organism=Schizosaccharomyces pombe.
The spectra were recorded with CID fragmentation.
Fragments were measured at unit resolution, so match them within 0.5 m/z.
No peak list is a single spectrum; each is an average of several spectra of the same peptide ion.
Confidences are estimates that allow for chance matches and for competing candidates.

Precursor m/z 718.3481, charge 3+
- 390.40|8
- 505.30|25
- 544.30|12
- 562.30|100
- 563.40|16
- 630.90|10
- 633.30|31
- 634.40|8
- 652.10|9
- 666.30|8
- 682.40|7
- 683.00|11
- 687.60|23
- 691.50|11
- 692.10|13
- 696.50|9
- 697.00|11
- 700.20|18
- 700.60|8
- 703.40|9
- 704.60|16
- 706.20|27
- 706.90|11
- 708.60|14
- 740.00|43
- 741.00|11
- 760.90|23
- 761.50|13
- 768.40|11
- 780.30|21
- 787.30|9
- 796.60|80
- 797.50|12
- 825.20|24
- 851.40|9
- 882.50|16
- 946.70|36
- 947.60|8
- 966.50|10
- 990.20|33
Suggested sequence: LHEAYEALFLDAFAGDQSR
Est. probability: 0.99
Mods: none
Chemical formula: C97H141N25O31
Theoretical neutral mass: 2152.0225 Da
Bond coverage: 10 of 18
Source protein: Glucose-6-phosphate 1-dehydrogenase (zwf1, O00091)
Protein positions: 413-431
Protein's organism: Schizosaccharomyces pombe
Order not shown by the fragments: L1-E6, A7-L10
Peak assignments: {"y3": 390.40, "y4": 505.30, "y5-H2O": 544.30, "y5": 562.30, "y5 M+1": 563.40, "y6": 633.30, "y6 M+1": 634.40, "b11++": 652.10, "b12++": 687.60, "y13++": 706.20, "b13++": 760.90, "y7": 780.30, "b14++": 796.60, "b15++": 825.20, "y8": 851.40, "b16++": 882.50, "b17++": 946.70, "y9": 966.50, "b18++": 990.20}